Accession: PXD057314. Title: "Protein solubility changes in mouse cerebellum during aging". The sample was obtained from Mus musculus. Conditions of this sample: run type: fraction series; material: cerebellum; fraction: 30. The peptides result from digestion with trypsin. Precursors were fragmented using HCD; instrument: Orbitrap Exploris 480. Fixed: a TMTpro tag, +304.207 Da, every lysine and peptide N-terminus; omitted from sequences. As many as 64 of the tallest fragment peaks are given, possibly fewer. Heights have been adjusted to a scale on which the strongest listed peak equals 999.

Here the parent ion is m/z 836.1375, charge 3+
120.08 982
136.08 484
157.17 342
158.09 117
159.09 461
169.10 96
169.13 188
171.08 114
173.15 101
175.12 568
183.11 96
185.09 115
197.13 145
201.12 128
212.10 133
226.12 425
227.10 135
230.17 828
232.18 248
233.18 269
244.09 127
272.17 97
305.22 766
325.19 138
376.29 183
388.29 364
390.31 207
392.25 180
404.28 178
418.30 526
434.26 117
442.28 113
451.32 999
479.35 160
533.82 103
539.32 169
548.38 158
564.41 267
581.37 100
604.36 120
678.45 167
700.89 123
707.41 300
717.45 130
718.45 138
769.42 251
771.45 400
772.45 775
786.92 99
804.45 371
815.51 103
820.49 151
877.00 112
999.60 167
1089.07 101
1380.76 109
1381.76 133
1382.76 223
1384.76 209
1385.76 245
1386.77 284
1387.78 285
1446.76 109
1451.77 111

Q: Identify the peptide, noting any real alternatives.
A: SFPAITALEWSPSHNLK [99%]

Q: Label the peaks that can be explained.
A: 120.08 imm. F, 159.09 imm. W, 305.22 cleaved tag, 392.25 b1, 451.32 y1, 539.32 b2, 564.41 y2, 678.45 y3, 707.41 b4, 815.51 y4, 820.49 b5, 999.60 y6

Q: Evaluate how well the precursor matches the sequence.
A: The error is +1.2 ppm, given a calculated m/z of 836.1365.

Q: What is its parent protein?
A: WD repeat-containing protein 11 (Wdr11, Q8K1X1), residues 608 to 624.

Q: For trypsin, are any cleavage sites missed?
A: No missed cleavages.